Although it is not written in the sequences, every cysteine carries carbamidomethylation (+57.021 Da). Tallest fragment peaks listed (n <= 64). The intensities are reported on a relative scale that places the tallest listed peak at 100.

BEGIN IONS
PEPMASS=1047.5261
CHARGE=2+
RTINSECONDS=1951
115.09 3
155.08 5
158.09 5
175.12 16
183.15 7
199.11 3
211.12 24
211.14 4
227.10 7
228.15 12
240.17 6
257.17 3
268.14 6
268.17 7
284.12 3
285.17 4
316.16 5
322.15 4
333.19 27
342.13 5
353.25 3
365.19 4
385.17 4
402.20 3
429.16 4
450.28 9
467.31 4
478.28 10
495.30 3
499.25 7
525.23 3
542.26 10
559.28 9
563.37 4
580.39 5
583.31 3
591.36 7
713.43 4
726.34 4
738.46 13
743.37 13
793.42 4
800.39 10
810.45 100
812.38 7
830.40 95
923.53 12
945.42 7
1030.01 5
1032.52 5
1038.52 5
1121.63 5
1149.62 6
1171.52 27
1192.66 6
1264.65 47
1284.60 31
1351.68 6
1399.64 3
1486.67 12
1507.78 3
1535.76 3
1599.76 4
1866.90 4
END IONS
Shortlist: {"ARGPIISDIPEDSPSPEGTR": 0.99}
Measured neutral mass: 2093.038 Da
Fragment assignments: 155.08 (internal GP), 158.09 (y1-NH3), 175.12 (y1), 183.15 (internal PI-CO), 199.11 (internal PE-CO), 211.12 (b2-NH3), 211.14 (internal PI), 227.10 (internal PE), 228.15 (b2), 257.17 (a3), 268.14 (b3-NH3), 268.17 (internal GPI), 284.12 (internal PEG), 285.17 (b3), 316.16 (y3-NH3), 333.19 (y3), 342.13 (internal PED), 365.19 (b4-NH3), 385.17 (internal PEGT), 429.16 (internal PEDS), 467.31 (a5), 478.28 (b5-NH3), 495.30 (b5), 542.26 (y5-NH3), 559.28 (y5), 591.36 (b6-NH3), 726.34 (y7-NH3), 743.37 (y7), 793.42 (b8-NH3), 810.45 (b8), 812.38 (y8-H2O), 830.40 (y8), 923.53 (b9), 945.42 (y9), 1038.52 (p-H2O++), 1121.63 (a11), 1149.62 (b11), 1171.52 (y11), 1264.65 (b12), 1284.60 (y12), 1351.68 (b13), 1399.64 (y13), 1486.67 (y14), 1535.76 (b15), 1599.76 (y15), 1866.90 (y18)

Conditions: Experimental condition: run type: standard. Ions fragmented via HCD. Source: synthetic peptides.